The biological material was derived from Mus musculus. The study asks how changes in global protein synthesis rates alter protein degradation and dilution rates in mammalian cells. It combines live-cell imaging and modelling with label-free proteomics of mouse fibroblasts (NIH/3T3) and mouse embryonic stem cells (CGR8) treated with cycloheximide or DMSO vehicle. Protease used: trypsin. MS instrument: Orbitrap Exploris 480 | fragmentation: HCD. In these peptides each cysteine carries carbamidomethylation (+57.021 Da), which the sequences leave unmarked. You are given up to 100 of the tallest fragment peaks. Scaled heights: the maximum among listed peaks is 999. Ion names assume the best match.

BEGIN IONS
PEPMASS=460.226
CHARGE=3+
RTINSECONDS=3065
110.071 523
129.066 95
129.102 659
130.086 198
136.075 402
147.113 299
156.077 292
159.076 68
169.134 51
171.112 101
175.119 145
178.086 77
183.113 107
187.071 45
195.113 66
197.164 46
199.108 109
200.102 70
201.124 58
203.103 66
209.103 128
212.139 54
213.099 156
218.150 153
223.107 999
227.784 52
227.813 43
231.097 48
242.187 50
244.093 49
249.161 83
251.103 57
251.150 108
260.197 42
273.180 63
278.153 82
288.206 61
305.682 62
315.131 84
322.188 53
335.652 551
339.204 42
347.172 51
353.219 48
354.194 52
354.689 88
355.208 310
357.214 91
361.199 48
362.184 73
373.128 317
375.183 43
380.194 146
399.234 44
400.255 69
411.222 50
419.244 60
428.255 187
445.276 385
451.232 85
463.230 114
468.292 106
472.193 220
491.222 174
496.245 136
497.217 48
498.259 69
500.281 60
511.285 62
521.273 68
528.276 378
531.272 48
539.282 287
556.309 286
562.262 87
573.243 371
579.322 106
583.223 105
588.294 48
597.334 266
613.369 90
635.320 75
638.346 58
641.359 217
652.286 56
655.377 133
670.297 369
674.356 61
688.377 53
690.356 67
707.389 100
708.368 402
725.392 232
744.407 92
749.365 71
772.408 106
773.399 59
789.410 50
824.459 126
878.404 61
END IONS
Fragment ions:
110.07 immonium H
175.12 y1
361.20 y2
375.18 y5^2+
496.25 y7^2+
498.26 y3
635.32 y4
749.37 y5
878.40 y6
Ranking:
- NSSVLENHHWR (prob. 90%)
Modifications: none | Calculated monoisotopic mass: 1377.6538 Da | Backbone bonds with an ion: 7 of 10 | From protein: High affinity 3',5'-cyclic-AMP phosphodiesterase 7A (Pde7a, P70453) | Protein's organism: Mus musculus | Neutral mass: 1377.656 Da | Residues whose order the peaks leave open: N1-V4
Likely co-fragmented peptide: KLDAQVQELHAK, 3+, precursor 460.59. Ions: y1 147.11, y2 218.15, b2 242.19, y3 355.21, b3 357.21, y4 468.29, b5 556.31, y5 597.33, b6 655.38, y6 725.39, y7 824.46